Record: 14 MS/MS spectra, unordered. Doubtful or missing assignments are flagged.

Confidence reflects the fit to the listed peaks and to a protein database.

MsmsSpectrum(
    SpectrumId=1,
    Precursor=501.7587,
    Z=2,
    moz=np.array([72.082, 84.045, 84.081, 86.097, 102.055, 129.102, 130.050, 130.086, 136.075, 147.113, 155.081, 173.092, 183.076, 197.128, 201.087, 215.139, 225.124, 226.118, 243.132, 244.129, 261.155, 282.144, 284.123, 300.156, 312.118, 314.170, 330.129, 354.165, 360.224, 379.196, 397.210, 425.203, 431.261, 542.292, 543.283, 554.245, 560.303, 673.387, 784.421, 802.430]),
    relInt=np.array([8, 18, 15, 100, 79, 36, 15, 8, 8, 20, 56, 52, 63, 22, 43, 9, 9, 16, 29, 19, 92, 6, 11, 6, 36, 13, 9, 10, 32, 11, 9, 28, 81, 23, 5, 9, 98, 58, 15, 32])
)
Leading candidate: EAELEAVNK
Confidence: high, 99%
Chemical formula: C42H71N11O17
Residues the ladder does not order: E1-A2
Assigned peaks: 72.082 [immonium V], 84.045 [immonium E-H2O], 84.081 [immonium K-NH3], 86.097 [immonium L/I], 102.055 [a1], 129.102 [y1-H2O], 130.086 [y1-NH3], 147.113 [y1], 173.092 [a2], 183.076 [b2-H2O], 201.087 [b2], 215.139 [internal-EL-CO], 225.124 [internal-EL-H2O], 243.132 [internal-EL], 244.129 [y2-NH3], 261.155 [y2], 282.144 [internal-EAV-H2O], 300.156 [internal-EAV], 312.118 [b3-H2O], 314.170 [internal-AEL], 330.129 [b3], 360.224 [y3], 425.203 [b4-H2O], 431.261 [y4], 542.292 [y5-H2O], 554.245 [b5-H2O], 560.303 [y5], 673.387 [y6], 784.421 [y7-H2O], 802.430 [y7]

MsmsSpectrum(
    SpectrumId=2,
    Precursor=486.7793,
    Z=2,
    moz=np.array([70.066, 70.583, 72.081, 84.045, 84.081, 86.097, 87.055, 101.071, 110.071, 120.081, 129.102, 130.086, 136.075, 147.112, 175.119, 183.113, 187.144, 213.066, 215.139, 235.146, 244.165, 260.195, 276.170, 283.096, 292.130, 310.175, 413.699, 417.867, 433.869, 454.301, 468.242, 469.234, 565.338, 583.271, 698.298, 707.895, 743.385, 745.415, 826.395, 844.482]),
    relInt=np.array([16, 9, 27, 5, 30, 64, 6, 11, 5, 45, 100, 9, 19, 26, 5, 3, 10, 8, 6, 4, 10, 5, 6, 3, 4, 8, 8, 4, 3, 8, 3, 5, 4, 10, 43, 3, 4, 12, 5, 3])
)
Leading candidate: GAVYQPIPK
Confidence: high, 99%
Chemical formula: C46H73N11O12
Residues the ladder does not order: G1-A2, Y4-Q5, P6-I7
Assigned peaks: 70.066 [immonium P], 72.081 [immonium V], 84.045 [immonium Q-NH3], 84.081 [immonium K-NH3], 86.097 [immonium L/I], 101.071 [a2], 129.102 [y1-H2O], 130.086 [y1-NH3], 136.075 [immonium Y], 147.112 [y1], 244.165 [y2], 454.301 [y4], 565.338 [y5-NH3], 745.415 [y6], 844.482 [y7]

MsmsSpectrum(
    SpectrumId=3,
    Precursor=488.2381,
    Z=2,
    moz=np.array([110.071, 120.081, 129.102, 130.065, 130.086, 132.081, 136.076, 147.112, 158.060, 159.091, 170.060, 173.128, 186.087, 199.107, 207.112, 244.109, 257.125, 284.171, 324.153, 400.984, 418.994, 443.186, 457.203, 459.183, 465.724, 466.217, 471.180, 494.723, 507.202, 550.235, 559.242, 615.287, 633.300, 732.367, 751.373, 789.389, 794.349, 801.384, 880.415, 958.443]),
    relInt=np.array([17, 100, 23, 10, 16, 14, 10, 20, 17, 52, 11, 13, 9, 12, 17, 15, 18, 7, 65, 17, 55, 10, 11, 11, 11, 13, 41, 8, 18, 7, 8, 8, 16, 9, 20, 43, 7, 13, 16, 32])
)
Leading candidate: WGVGEYHK
Confidence: high, 99%
Chemical formula: C46H62N12O12
Residues the ladder does not order: G4-Y6
Assigned peaks: 110.071 [immonium H], 129.102 [y1-H2O], 130.086 [y1-NH3], 136.076 [immonium Y], 147.112 [y1], 159.091 [immonium W], 244.109 [b2], 284.171 [y2], 615.287 [y5-H2O], 633.300 [y5], 732.367 [y6], 789.389 [y7]

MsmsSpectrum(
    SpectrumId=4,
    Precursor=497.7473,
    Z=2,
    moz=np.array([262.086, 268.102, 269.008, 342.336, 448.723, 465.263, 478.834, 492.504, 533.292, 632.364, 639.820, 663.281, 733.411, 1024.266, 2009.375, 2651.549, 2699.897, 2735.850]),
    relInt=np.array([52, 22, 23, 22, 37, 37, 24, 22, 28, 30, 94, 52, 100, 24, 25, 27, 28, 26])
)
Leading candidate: NM(+15.99)TVSLADK
Confidence: fairly high, 90%
Chemical formula: C40H71N11O16S
Residues the ladder does not order: N1-M2, S5-K9
Assigned peaks: 262.086 [b2], 533.292 [y5], 632.364 [y6], 733.411 [y7]

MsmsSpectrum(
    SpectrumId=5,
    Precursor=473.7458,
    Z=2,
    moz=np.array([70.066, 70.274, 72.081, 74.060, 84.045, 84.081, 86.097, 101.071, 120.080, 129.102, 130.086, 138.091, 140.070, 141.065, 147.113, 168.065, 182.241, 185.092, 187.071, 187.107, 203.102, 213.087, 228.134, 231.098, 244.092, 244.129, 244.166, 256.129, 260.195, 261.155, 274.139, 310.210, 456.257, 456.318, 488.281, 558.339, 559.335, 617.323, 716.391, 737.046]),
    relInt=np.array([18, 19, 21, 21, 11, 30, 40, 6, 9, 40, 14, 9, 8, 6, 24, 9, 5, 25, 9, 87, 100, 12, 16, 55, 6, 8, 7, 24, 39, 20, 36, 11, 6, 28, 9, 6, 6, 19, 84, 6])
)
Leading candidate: TEVENLNK
Confidence: high, 98%
Chemical formula: C39H67N11O16
Residues the ladder does not order: T1-E2, N5-L6
Assigned peaks: 72.081 [immonium V], 74.060 [a1], 84.045 [immonium E-H2O], 84.081 [immonium K-NH3], 86.097 [immonium L/I], 129.102 [y1-H2O], 130.086 [y1-NH3], 147.113 [y1], 203.102 [a2], 213.087 [b2-H2O], 228.134 [internal-NL], 231.098 [b2], 244.092 [internal-EN], 244.129 [y2-NH3], 261.155 [y2], 488.281 [y4], 617.323 [y5], 716.391 [y6]

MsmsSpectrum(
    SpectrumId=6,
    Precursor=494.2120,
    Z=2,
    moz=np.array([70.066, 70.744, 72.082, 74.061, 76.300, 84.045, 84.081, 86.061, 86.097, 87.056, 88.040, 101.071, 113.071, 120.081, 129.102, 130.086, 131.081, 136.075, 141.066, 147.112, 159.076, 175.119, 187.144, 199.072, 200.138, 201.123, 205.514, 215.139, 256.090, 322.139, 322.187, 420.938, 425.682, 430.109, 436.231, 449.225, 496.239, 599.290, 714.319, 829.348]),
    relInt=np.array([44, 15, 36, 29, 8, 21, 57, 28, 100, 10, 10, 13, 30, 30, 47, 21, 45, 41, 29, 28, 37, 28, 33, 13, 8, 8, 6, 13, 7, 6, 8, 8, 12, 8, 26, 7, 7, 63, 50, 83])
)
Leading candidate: GTDDYNFR
Confidence: high, 99%
Chemical formula: C42H58N12O16
Residues the ladder does not order: G1-T2
Assigned peaks: 74.061 [immonium T], 87.056 [immonium N], 88.040 [immonium D], 120.081 [immonium F], 131.081 [a2], 136.075 [immonium Y], 141.066 [b2-H2O], 159.076 [b2], 175.119 [y1], 256.090 [b3-H2O], 322.187 [y2], 436.231 [y3], 599.290 [y4], 714.319 [y5], 829.348 [y6]

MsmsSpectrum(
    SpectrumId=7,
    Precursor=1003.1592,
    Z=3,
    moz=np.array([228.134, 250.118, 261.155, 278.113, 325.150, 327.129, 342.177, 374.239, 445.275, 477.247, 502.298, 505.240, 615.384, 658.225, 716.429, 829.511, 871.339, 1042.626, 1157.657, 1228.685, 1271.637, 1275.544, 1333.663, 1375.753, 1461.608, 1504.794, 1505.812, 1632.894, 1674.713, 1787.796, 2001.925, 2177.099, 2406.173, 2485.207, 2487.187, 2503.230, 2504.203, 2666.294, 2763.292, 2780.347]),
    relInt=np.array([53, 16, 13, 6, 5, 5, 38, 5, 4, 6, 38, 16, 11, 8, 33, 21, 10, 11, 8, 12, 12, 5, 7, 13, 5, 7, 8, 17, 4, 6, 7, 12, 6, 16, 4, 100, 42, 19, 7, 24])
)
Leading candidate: NINYPNDSEDNVKEFADNVITIGAINK
Confidence: high, 99%
Chemical formula: C130H203N35O47
Residues the ladder does not order: N1-I2, N6-D7, S8-V12, N18-V19, N26-K27
Assigned peaks: 228.134 [b2], 250.118 [internal-NY-CO], 261.155 [y2], 278.113 [internal-NY], 325.150 [b3-NH3], 327.129 [internal-PND], 342.177 [b3], 374.239 [y3], 445.275 [y4], 477.247 [a4], 502.298 [y5], 505.240 [b4], 615.384 [y6], 716.429 [y7], 829.511 [y8], 1042.626 [y10], 1157.657 [y11], 1228.685 [y12], 1375.753 [y13], 1504.794 [y14], 1632.894 [y15], 2177.099 [y20], 2406.173 [y22], 2485.207 [y23-H2O], 2503.230 [y23], 2666.294 [y24], 2763.292 [y25-NH3], 2780.347 [y25]

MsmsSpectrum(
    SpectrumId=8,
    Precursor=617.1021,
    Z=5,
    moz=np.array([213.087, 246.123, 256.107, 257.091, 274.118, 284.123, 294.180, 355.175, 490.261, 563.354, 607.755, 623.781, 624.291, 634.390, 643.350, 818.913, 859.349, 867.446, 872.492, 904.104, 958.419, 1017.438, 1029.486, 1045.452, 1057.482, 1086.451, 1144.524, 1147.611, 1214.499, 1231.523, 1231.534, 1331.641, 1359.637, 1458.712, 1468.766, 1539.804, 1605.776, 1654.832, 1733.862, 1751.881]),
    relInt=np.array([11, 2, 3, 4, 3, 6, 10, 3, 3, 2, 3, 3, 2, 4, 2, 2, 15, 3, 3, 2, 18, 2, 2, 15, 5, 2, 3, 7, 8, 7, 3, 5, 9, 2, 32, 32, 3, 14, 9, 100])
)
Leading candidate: WSVSGDREDAAGVPDAPSHFQHTAGLVFK
Confidence: fairly high, 90%
Chemical formula: C137H201N39O43
Residues the ladder does not order: W1-S2, V3-G12, P17-Q21, H22-T23, G25-V27, F28-K29
Assigned peaks: 213.087 [internal-PD], 246.123 [a2], 256.107 [b2-H2O], 274.118 [b2], 284.123 [internal-PDA], 294.180 [y2], 355.175 [b3-H2O], 490.261 [y13^3+], 563.354 [y5], 607.755 [b12-NH3^2+], 634.390 [y6], 818.913 [y15-H2O^2+], 867.446 [y16-H2O^2+], 872.492 [y8], 1086.451 [b10-NH3], 1214.499 [b12-NH3], 1231.534 [b12], 1468.766 [y13], 1539.804 [y14], 1654.832 [y15], 1733.862 [y16-H2O], 1751.881 [y16]

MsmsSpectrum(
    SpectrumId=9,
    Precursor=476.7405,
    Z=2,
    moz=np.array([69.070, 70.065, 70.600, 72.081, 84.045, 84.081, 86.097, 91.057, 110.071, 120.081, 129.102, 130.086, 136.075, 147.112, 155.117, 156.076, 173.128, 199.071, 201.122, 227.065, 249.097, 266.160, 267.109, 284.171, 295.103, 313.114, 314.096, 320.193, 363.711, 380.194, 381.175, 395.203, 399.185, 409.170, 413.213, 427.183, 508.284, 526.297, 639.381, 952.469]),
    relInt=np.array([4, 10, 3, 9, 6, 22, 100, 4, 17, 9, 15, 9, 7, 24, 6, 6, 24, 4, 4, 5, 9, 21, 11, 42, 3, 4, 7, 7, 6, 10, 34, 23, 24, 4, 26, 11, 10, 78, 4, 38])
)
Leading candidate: no reliable match

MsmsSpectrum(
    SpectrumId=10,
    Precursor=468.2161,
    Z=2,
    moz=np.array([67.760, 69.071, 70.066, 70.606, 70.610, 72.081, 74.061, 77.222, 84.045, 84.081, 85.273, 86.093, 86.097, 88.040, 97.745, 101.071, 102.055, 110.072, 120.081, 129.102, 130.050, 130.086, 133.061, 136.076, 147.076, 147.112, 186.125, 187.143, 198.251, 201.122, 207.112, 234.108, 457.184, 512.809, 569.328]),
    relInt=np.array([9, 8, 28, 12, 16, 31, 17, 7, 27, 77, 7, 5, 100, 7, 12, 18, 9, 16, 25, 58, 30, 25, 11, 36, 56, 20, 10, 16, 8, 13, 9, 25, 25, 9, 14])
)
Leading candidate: unidentified

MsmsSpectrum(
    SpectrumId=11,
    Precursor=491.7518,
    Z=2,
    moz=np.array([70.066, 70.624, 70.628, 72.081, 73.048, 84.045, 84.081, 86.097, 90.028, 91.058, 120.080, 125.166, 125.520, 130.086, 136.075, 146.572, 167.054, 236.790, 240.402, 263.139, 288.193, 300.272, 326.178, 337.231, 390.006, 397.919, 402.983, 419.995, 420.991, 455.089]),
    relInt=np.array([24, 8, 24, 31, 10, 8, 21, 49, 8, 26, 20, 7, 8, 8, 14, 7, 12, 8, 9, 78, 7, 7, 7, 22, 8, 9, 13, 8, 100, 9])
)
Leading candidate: no peptide assigned

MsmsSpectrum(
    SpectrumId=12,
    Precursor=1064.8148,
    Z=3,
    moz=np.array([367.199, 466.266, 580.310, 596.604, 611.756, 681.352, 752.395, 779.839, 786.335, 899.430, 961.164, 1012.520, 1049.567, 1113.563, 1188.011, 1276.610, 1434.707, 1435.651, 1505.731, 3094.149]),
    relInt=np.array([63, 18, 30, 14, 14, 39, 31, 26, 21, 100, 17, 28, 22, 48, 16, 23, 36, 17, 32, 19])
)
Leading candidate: STVTDENGGYSFSNVEAGTYTIM(+15.99)ATNVGYK
Confidence: fairly high, 90%
Chemical formula: C137H206N34O52S
Residues the ladder does not order: S1-E16, G18-Y20, G28-K30
Assigned peaks: 367.199 [y3], 466.266 [y4], 580.310 [y5], 681.352 [y6], 752.395 [y7], 786.335 [b8-H2O], 899.430 [y8], 1012.520 [y9], 1049.567 [y10-CH4SO], 1113.563 [y10], 1434.707 [y13], 1505.731 [y14]

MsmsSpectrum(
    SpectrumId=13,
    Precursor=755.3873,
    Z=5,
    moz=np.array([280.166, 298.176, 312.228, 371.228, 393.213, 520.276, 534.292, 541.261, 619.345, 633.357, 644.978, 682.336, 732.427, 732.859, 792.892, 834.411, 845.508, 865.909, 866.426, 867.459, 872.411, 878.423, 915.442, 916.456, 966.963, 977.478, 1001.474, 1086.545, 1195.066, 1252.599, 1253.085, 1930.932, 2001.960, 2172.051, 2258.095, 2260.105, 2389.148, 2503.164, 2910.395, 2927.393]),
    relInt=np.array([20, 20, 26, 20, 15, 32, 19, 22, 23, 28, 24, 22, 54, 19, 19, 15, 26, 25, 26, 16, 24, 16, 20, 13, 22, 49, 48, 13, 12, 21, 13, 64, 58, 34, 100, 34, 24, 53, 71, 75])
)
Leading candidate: IVVYSGILPVTQDESGLATVM(+15.99)GHEVSHALANHGAQR
Confidence: fairly high, 90%
Chemical formula: C163H262N48O53S
Residues the ladder does not order: I1-V3, Y4-G6, P9-Q12, D13-S15, G16-L17, M21-A30, N31-R36
Assigned peaks: 280.166 [internal-PVT-H2O], 298.176 [internal-PVT], 312.228 [b3], 371.228 [internal-SGIL], 541.261 [internal-PVTQD], 619.345 [b6], 682.336 [y6], 732.427 [b7], 845.508 [b8], 865.909 [y16^2+], 915.442 [y17^2+], 1001.474 [y19^2+], 1086.545 [y21^2+], 1930.932 [y18], 2001.960 [y19], 2172.051 [y21], 2503.164 [y24], 2910.395 [y28-H2O]

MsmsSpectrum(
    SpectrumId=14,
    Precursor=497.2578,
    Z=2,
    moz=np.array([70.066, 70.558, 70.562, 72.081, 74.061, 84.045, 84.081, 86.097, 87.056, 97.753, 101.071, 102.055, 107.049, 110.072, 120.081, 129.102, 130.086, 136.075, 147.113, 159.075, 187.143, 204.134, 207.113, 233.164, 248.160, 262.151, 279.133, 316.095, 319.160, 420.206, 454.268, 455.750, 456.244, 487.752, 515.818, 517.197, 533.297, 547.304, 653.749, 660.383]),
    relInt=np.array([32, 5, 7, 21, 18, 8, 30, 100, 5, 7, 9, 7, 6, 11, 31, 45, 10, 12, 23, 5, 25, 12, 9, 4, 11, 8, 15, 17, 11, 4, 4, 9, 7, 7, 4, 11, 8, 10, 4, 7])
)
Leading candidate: unknown

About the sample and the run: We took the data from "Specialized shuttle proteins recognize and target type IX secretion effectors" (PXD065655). This sample is of Flavobacterium johnsoniae origin. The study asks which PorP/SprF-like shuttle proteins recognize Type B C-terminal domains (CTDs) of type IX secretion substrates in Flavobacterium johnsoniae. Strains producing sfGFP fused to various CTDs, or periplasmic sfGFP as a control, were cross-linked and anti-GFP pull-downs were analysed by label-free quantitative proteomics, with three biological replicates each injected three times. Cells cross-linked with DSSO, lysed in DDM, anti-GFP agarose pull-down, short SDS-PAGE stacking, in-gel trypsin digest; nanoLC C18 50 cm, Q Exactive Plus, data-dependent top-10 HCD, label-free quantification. Digestion of the proteins employed trypsin. For these measurements the instrument was Q Exactive Plus. These are deconvoluted peaks, so an ion of higher charge, the precursor included, can appear at its 1+ m/z.